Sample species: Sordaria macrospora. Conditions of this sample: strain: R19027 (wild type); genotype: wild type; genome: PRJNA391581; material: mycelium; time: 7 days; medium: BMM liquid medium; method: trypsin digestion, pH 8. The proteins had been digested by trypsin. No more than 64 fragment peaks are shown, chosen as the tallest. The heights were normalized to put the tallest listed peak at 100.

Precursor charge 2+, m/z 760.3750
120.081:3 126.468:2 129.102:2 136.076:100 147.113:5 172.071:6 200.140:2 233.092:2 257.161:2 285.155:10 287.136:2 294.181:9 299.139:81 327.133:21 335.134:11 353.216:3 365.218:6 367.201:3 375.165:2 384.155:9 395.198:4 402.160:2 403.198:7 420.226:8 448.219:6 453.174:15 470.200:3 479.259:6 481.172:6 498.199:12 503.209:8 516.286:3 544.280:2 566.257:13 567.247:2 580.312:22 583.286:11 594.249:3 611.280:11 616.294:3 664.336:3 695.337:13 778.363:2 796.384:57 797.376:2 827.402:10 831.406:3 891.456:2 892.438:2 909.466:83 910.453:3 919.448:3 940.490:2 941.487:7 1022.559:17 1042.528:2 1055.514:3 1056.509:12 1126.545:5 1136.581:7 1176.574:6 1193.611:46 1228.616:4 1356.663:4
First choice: YYGNIITDTNAFK [0.99]
Modified residues: none
Formula: C70H102N16O22
Calculated mass: 1518.7355 Da
Precursor mass error: -0.0 ppm
Backbone bonds with an ion: 12 of 12
Protein: cellulase (SMACR_01445, A0A8S8ZUE1)
Protein positions: 336-348
Neutral mass: 1518.735 Da
Ion assignments: y1+ = 147.11, y2+ = 294.18, y3+ = 365.22, y4+ = 479.26, y5+ = 580.31, y6+ = 695.34, y7+ = 796.38, y8+ = 909.47, y9+ = 1022.56, y10+ = 1136.58, y11+ = 1193.61, y12+ = 1356.66, b2+ = 327.13, b3+ = 384.16, b4+ = 498.20, b5+ = 611.28, y1-H2O+ = 129.10, y7-H2O+ = 778.36, y8-H2O+ = 891.46, y8-NH3+ = 892.44, y11-NH3+ = 1176.57, b4-NH3+ = 481.17, b5-NH3+ = 594.25, a2+ = 299.14, a4+ = 470.20, a5+ = 583.29, int GN = 172.07, int GNI = 285.16, int TNA = 287.14, int YGN = 335.13, int DTNA = 402.16, int YGNI = 448.22, imm. F = 120.08, imm. Y = 136.08
Probable second peptide in the scan: AGYTADLYTFGSPR (2+, m/z 759.87): y7+ = 827.40, y8+ = 940.49, y9+ = 1055.51, y10+ = 1126.55